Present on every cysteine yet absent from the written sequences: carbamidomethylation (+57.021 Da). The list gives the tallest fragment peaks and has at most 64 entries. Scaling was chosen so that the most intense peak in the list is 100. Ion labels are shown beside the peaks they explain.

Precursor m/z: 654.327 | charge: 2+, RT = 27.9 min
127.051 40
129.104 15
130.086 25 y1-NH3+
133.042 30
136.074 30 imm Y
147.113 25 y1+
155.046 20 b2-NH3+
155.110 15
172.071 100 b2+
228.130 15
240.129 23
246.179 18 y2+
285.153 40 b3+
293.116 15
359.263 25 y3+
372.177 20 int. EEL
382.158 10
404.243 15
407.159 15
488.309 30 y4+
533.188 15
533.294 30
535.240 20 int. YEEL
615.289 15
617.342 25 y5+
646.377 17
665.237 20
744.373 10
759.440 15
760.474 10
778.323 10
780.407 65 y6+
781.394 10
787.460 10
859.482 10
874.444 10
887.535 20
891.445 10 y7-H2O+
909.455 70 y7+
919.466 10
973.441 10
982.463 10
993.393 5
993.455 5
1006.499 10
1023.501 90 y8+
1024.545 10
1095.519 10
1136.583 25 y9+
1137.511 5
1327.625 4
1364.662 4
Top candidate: GNLNEYEELVK
ID confidence: 0.99
Elemental formula: C57H90N14O21; Explained intensity: 57%; Protein: Riboflavin biosynthesis protein PYRD, chloroplastic (LOC101501104, A0A1S2YQE9); Position in protein: 345-355; Organism: Cicer arietinum; Neutral mass: 1306.639 Da

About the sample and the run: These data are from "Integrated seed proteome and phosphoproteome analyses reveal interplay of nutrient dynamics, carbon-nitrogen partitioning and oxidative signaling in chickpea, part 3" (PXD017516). Source species: Cicer arietinum. Protein cleavage by trypsin. The mass spectrometer was TripleTOF 6600.